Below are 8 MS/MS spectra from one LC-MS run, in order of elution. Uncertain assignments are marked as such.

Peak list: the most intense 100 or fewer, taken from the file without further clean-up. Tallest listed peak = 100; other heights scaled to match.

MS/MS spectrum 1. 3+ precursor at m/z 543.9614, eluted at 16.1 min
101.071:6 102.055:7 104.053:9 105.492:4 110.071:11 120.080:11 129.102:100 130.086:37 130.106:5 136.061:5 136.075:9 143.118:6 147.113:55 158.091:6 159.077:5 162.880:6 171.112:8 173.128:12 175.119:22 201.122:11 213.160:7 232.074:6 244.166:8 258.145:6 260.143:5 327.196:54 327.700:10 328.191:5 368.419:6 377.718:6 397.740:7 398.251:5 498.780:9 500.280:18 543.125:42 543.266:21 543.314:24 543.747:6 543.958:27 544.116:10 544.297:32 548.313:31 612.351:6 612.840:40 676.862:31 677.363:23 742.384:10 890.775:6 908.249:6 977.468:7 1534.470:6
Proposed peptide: RRKPDTIEVQ[+0.9840]QMK - 0.70 or RRKPDTIEVQQ[+0.9840]MK - 0.25
Localization is not certain.
Assigned peaks, assuming the first: 101.07 is Imm-Q | 102.06 is Imm-E | 104.05 is Imm-M | 129.10 is y1-H2O | 130.09 is y1-NH3 | 130.11 is y1-H2O iso1 | 147.11 is y1 | 260.14 is y2-H2O | 327.20 is b5 2+ | 327.70 is b5 2+ iso1 | 377.72 is b6 2+ | 498.78 is b8 2+ | 543.96 is precursor 3+ | 544.30 is precursor 3+ iso1 | 548.31 is b9 2+ | 612.84 is b10 2+ | 676.86 is b11 2+ | 677.36 is b11 2+ iso1 | 742.38 is b12 2+

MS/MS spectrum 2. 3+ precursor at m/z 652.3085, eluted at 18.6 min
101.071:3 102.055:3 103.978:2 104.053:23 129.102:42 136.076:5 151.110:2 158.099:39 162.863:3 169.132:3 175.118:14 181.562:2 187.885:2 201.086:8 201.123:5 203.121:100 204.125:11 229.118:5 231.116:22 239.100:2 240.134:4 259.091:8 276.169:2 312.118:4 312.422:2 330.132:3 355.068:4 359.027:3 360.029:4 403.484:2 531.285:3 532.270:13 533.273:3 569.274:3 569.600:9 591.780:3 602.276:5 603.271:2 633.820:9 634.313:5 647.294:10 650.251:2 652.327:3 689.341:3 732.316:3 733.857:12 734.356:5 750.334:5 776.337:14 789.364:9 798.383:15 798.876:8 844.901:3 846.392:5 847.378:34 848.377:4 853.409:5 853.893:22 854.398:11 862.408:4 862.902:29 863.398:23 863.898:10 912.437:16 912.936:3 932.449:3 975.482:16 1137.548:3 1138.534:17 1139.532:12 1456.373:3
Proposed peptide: MVQ[+0.9840]EAEKYKAEDEVQ[+0.9840]R - 0.95
Assigned peaks: 102.06 is Imm-E | 104.05 is Imm-M | 136.08 is Imm-Y | 175.12 is y1 | 201.09 is int EA | 201.12 is int VQ[+0.9840]-CO | 203.12 is a2 | 204.13 is a2 iso1 | 229.12 is int VQ[+0.9840] | 231.12 is b2 | 259.09 is int Q[+0.9840]E | 312.12 is int Q[+0.9840]EA-H2O | 330.13 is int Q[+0.9840]EA | 532.27 is y4 | 533.27 is y4 iso1 | 633.82 is y10 2+ | 647.29 is y5 | 689.34 is y11-H2O 2+ | 733.86 is y12 2+ | 734.36 is y12 2+ iso1 | 776.34 is y6 | 789.36 is y13-H2O 2+ | 798.38 is y13 2+ | 847.38 is y7 | 848.38 is y7 iso1 | 853.89 is y14-H2O 2+ | 854.40 is y14-H2O 2+ iso1 | 862.90 is y14 2+ | 863.40 is y14 2+ iso1 | 863.90 is y14 2+ iso2 | 912.44 is y15 2+ | 912.94 is y15 2+ iso1 | 975.48 is y8 | 1138.53 is y9 | 1139.53 is y9 iso1

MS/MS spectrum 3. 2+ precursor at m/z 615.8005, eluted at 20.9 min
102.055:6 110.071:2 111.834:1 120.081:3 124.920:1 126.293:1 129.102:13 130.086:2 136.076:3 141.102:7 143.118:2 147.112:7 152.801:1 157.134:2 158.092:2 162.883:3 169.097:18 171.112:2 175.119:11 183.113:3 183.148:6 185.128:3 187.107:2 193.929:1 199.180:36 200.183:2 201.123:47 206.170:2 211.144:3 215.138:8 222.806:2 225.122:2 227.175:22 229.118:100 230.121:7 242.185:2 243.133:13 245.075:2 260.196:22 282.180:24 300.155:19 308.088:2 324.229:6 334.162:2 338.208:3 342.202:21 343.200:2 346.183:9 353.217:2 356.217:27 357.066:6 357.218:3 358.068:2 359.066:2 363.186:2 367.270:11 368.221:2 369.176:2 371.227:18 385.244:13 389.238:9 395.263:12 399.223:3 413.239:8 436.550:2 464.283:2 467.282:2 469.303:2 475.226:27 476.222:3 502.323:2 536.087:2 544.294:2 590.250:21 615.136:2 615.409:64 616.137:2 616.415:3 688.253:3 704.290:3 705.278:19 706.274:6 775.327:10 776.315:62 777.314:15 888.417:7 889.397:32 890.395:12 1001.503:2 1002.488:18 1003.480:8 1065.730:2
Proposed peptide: VEIIAN[+0.9840]DQ[+0.9840]GNR - 0.50 or VEILAN[+0.9840]DQ[+0.9840]GNR - 0.50
The sequence fits with Ile and with Leu.
Assigned peaks, assuming the first: 102.06 is Imm-E | 157.13 is int IA-CO | 158.09 is y1-NH3 | 175.12 is y1 | 185.13 is int IA | 199.18 is int II-CO | 200.18 is int II-CO iso1 | 201.12 is a2 | 215.14 is int EI-CO | 225.12 is int EI-H2O | 227.18 is int II | 229.12 is b2 | 230.12 is b2 iso1 | 243.13 is int EI | 245.08 is int DQ[+0.9840] | 300.16 is int IAN[+0.9840] | 338.21 is int EII-H2O | 342.20 is b3 | 346.18 is y3 | 356.22 is int EII | 357.22 is int EII iso1 | 413.24 is int IIAN[+0.9840] | 475.23 is y4 | 590.25 is y5 | 688.25 is y6-NH3 | 705.28 is y6 | 776.32 is y7 | 777.31 is y7 iso1 | 889.40 is y8 | 890.40 is y8 iso1 | 1002.49 is y9

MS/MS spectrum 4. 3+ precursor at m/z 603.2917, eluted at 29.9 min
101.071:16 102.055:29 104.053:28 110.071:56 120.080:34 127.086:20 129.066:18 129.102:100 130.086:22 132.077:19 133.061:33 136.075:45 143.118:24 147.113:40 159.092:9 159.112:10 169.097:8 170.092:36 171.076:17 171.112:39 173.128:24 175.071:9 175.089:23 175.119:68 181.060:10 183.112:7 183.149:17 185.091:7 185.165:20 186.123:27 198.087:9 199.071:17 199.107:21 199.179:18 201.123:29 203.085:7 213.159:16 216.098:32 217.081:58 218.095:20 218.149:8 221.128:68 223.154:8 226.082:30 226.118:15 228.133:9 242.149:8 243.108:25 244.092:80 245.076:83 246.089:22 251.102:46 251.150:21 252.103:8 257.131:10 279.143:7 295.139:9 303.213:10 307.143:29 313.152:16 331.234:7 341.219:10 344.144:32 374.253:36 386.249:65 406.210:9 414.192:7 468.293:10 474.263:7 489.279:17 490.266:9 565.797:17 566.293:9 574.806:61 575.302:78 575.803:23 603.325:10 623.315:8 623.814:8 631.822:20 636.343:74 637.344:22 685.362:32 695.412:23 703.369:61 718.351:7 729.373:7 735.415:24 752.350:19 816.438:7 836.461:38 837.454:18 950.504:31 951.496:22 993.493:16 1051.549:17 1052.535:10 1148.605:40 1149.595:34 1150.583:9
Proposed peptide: N[+0.9840]Q[+0.9840]VAMNPTNTVFDAKR - 0.60 or NQ[+0.9840]VAMN[+0.9840]PTNTVFDAKR - 0.25 or N[+0.9840]QVAMN[+0.9840]PTNTVFDAKR - 0.10
Localization is not certain.
Assigned peaks, assuming the first: 104.05 is Imm-M | 120.08 is Imm-F | 175.12 is y1 | 217.08 is a2 | 245.08 is b2 | 295.14 is int NPT-H2O | 303.21 is y2 | 313.15 is int NPT | 344.14 is b3 | 374.25 is y3 | 489.28 is y4 | 565.80 is y10-H2O 2+ | 574.81 is y10 2+ | 575.30 is y10 2+ iso1 | 575.80 is y10 2+ iso2 | 623.32 is y11-NH3 2+ | 623.81 is y11-NH3 2+ iso1 | 631.82 is y11 2+ | 636.34 is y5 | 637.34 is y5 iso1 | 735.42 is y6 | 836.46 is y7 | 950.50 is y8 | 1051.55 is y9 | 1148.61 is y10

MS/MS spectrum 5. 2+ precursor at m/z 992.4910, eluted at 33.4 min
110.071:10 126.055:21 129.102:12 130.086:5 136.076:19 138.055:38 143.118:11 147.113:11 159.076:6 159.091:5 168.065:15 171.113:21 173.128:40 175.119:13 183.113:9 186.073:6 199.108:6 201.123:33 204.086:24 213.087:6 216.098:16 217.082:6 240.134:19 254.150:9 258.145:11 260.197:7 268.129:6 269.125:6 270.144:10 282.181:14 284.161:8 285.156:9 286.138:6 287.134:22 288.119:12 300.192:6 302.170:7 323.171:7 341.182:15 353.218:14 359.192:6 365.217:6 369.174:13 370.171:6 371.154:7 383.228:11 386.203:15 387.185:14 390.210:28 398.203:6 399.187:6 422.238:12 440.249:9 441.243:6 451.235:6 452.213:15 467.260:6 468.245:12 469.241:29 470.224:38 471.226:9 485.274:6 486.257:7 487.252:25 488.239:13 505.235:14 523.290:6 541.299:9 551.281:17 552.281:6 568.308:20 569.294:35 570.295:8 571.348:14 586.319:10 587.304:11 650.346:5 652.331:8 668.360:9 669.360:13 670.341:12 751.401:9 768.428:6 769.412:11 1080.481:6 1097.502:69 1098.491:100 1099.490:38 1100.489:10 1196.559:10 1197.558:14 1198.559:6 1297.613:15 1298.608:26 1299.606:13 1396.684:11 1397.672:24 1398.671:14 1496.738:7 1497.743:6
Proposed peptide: TVTNAVVTVPAYFN[+0.9840]DSQR with an M+1 precursor - 0.90
Assigned peaks: 136.08 is Imm-Y | 143.12 is int AV-CO | 171.11 is int AV | 173.13 is a2 | 175.12 is y1 | 183.11 is b2-H2O | 201.12 is b2 | 216.10 is int TN | 269.13 is int TNA-H2O | 282.18 is int VVT-H2O | 284.16 is b3-H2O | 285.16 is int NAV | 287.13 is int TNA | 300.19 is int VVT | 302.17 is b3 | 386.20 is int VTNA | 390.21 is y3 | 398.20 is b4-H2O | 399.19 is b4-NH3 | 469.24 is b5-H2O | 470.22 is b5-NH3 | 471.23 is b5-NH3 iso1 | 487.25 is b5 | 505.24 is y4 | 568.31 is b6-H2O | 569.29 is b6-NH3 | 570.30 is b6-NH3 iso1 | 586.32 is b6 | 668.36 is b7-NH3 | 669.36 is b7-NH3 iso1 | 768.43 is b8-H2O | 769.41 is b8-NH3 | 1080.48 is y9-H2O | 1098.49 is y9 | 1099.49 is y9 iso1 | 1100.49 is y9 iso2 | 1197.56 is y10 | 1198.56 is y10 iso1 | 1298.61 is y11 | 1299.61 is y11 iso1 | 1397.67 is y12 | 1398.67 is y12 iso1 | 1496.74 is y13 | 1497.74 is y13 iso1

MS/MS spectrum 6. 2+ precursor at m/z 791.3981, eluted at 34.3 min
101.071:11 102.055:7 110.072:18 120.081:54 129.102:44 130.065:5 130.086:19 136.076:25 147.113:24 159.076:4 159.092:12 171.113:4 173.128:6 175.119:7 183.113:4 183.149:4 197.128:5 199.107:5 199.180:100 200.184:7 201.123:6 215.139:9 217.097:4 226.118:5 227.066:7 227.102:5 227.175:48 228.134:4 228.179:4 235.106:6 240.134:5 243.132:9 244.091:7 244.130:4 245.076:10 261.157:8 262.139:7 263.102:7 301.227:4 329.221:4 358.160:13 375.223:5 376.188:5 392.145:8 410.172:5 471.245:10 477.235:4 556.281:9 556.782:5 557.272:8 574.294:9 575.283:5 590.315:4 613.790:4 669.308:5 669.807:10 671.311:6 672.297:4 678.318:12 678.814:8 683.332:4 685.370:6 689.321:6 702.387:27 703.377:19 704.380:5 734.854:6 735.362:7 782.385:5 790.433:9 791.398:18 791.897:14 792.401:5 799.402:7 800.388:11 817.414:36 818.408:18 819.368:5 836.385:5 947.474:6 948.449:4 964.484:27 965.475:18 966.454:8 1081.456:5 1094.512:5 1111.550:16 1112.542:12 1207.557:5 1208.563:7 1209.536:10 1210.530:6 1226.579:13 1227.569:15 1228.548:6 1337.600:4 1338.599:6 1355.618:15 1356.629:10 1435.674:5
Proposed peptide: LLQ[+0.9840]DFFN[+0.9840]GRDLNK - 0.75 or LLQ[+0.9840]DFFNGRDLN[+0.9840]K - 0.25
Localization is not certain.
Assigned peaks, assuming the first: 120.08 is Imm-F | 129.10 is y1-H2O | 130.09 is y1-NH3 | 147.11 is y1 | 199.18 is a2 | 200.18 is a2 iso1 | 215.14 is int LQ[+0.9840]-CO | 227.18 is b2 | 228.13 is int LN | 228.18 is b2 iso1 | 235.11 is int DF-CO | 243.13 is int LQ[+0.9840] | 244.13 is y2-NH3 | 245.08 is int Q[+0.9840]D | 261.16 is y2 | 263.10 is int DF | 358.16 is int LQ[+0.9840]D | 392.15 is int Q[+0.9840]DF | 410.17 is int DFF | 471.25 is b4 | 556.28 is y9 2+ | 556.78 is y9 2+ iso1 | 613.79 is y10 2+ | 669.31 is y11-H2O 2+ | 669.81 is y11-NH3 2+ | 678.32 is y11 2+ | 685.37 is y6-NH3 | 702.39 is y6 | 734.85 is y12 2+ | 735.36 is y12 2+ iso1 | 782.39 is precursor-H2O 2+ | 791.40 is precursor 2+ | 791.90 is precursor 2+ iso1 | 792.40 is precursor 2+ iso2 | 799.40 is y7-H2O | 800.39 is y7-NH3 | 817.41 is y7 | 964.48 is y8 | 1094.51 is y9-NH3 | 1111.55 is y9 | 1208.56 is b10 | 1209.54 is y10-NH3 | 1210.53 is y10-NH3 iso1 | 1226.58 is y10 | 1337.60 is y11-H2O | 1338.60 is y11-NH3 | 1355.62 is y11 | 1356.63 is y11 iso1 | 1435.67 is b12

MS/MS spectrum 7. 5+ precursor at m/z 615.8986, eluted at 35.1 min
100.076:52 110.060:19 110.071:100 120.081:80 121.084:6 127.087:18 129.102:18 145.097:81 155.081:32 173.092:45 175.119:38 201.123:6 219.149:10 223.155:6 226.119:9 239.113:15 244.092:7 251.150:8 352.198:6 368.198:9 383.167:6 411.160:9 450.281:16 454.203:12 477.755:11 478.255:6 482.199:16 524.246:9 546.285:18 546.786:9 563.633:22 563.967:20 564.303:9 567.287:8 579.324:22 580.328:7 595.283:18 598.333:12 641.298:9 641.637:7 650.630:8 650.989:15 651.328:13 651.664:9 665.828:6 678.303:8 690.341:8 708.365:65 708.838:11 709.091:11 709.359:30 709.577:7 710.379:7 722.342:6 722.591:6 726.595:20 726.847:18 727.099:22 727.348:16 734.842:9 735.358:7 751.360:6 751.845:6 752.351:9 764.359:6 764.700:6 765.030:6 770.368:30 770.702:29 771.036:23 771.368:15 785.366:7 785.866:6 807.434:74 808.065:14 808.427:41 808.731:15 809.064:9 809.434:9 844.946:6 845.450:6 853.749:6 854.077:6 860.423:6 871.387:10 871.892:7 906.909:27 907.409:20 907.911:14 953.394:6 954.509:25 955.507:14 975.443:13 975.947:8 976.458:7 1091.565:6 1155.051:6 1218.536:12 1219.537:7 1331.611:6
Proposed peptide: ATAGDTHLGGEDFDNRLVN[+0.9840]HFVEEFKR - 0.60 or ATAGDTHLGGEDFDN[+0.9840]RLVNHFVEEFKR - 0.35
Localization is not certain.
Assigned peaks, assuming the first: 110.07 is Imm-H | 120.08 is Imm-F | 121.08 is Imm-F iso1 | 145.10 is a2 | 155.08 is b2-H2O | 173.09 is b2 | 175.12 is y1 | 223.16 is int HL-CO | 226.12 is b3-H2O | 239.11 is int TH | 244.09 is int AGD | 251.15 is int HL | 352.20 is int THL | 411.16 is int GDTH | 450.28 is y3 | 477.76 is y7 2+ | 478.26 is y7 2+ iso1 | 546.29 is y8 2+ | 546.79 is y8 2+ iso1 | 563.63 is y13 3+ | 563.97 is y13 3+ iso1 | 564.30 is y13 3+ iso2 | 579.32 is y4 | 580.33 is y4 iso1 | 595.28 is y9-NH3 2+ | 708.37 is y5 | 751.36 is y18 3+ | 770.37 is y19 3+ | 770.70 is y19 3+ iso1 | 771.04 is y19 3+ iso2 | 771.37 is y19 3+ iso3 | 807.43 is y6 | 808.07 is y20 3+ | 844.95 is y13 2+ | 845.45 is y13 2+ iso1 | 853.75 is y21 3+ | 854.08 is y21 3+ iso1 | 954.51 is y7 | 955.51 is y7 iso1 | 1091.57 is y8 | 1155.05 is y19 2+

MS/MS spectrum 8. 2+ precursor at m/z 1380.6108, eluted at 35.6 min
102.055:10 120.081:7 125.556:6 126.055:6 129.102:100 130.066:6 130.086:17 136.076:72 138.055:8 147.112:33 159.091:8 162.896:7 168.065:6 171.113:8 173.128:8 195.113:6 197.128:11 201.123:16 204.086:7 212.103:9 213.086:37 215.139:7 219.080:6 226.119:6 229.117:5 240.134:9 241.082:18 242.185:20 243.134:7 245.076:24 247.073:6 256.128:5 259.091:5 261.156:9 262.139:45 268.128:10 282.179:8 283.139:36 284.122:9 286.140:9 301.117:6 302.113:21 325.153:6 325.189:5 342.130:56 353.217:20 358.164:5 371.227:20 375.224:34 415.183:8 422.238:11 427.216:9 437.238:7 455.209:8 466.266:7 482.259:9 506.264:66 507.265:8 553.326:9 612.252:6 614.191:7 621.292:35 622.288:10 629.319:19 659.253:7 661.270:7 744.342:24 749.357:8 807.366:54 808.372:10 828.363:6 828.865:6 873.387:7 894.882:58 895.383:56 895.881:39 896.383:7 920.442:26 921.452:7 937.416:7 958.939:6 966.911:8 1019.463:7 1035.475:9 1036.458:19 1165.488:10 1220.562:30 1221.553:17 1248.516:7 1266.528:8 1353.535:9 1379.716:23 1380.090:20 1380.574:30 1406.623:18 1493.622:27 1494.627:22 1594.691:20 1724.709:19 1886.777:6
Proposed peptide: LKEEEDEYETSGEGQDIWDMLDK with an M+1 precursor - 0.90
Assigned peaks: 102.06 is Imm-E | 129.10 is y1-H2O | 130.09 is y1-NH3 | 136.08 is Imm-Y | 147.11 is y1 | 159.09 is Imm-W | 201.12 is int DI-CO | 219.08 is int DM-CO | 229.12 is int DI | 241.08 is int EE-H2O | 242.19 is b2 | 245.08 is int ED | 247.07 is int DM | 259.09 is int EE | 262.14 is y2 | 302.11 is int WD | 353.22 is b3-H2O | 371.23 is b3 | 375.22 is y3 | 482.26 is b4-H2O | 506.26 is y4 | 507.27 is y4 iso1 | 621.29 is y5 | 629.32 is b5 | 744.34 is b6 | 807.37 is y6 | 808.37 is y6 iso1 | 873.39 is b7 | 920.44 is y7 | 921.45 is y7 iso1 | 1035.48 is y8 | 1036.46 is b8 | 1165.49 is b9 | 1220.56 is y10 | 1248.52 is b10-H2O | 1266.53 is b10 | 1380.09 is precursor 2+ | 1406.62 is y12 | 1594.69 is y14 | 1724.71 is b15 | 1886.78 is y16

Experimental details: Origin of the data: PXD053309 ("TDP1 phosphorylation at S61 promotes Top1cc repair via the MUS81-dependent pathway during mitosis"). Sample: Homo sapiens. Anti-FLAG immunoprecipitation of FLAG-TDP1 from MCF-7 cells; gel band reduced (TCEP), alkylated (iodoacetamide), in-gel trypsin digestion, C18 cleanup; label-free LC-MS/MS on a Q Exactive. The proteins underwent trypsin digestion. Acquisition: HCD on Q Exactive.